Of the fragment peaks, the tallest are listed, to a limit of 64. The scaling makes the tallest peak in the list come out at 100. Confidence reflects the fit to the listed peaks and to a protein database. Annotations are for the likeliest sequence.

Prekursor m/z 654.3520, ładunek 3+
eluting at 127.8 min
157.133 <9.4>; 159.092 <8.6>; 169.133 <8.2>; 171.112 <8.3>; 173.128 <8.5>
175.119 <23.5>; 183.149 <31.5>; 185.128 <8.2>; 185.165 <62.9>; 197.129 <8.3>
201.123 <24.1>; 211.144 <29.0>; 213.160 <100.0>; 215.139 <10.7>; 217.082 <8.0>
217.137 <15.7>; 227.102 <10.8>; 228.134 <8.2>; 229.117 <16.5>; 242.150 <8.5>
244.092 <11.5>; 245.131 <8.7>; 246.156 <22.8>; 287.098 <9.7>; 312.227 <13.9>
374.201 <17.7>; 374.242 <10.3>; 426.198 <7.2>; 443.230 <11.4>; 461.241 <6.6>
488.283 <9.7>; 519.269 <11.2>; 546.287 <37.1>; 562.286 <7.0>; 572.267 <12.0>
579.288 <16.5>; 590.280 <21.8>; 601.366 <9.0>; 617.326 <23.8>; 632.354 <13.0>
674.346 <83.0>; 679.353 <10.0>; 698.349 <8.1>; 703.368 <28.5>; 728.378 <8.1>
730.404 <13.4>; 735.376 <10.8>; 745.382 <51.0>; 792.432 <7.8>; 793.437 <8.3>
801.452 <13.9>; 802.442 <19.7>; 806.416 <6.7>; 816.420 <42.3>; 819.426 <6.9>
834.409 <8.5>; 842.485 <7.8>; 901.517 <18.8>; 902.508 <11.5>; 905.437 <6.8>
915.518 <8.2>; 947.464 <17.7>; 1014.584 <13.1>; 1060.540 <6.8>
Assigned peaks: 374.242 [y3 +NIK], 546.287 [y5 +GD], 617.326 [y6 +A], 674.346 [y7 +G], 745.382 [y8 +A], 816.420 [y9 +A], 947.464 [y10 +M], 1060.540 [y11 +L], 213.160 [b2 +IV], 312.227 [b3 +V], 1014.584 [b9], 185.165 [a2], 169.133 [int. VP-CO], 183.149 [int. PL-CO], 197.129 [int. VP], 211.144 [int. PL], 217.082 [int. SE], 217.137 [int. LM-CO], 228.134 [int. NI], 244.092 [int. AGD], 245.131 [int. LM], 287.098 [int. GDN], 461.241 [int. PLYS], 590.280 [int. PLYSE], 703.368 [int. PLYSEL]
Best hit: IVVPLYSELMAAGAGDNIK
ID confidence: 0.99
Not ruled out: none found
Modified residues: none
Molecular formula: C88H145N21O27S
Theoretical neutral mass: 1960.0339 Da
Precursor mass error: +0.1 ppm
Intensity explained: 59%
Cleavages seen: 10 of 18
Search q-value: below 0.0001
From protein: Branched-chain amino acid ABC transporter, periplasmic substrate-binding protein (SPO1021, Q5LUN2)
Position in protein: 291-309
Order not shown by the fragments: I1-V2, P4-E8, G15-D16, N17-K19

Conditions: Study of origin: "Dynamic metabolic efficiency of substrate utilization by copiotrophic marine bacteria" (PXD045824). Organisms in this study: Alteromonas macleodii and Ruegeria pomeroyi DSS-3. Recorded for this sample: strain: DSS-3; material: cells; medium: glucose + acetate. The proteins underwent trypsin digestion. What were the spectra measured on? Orbitrap Fusion.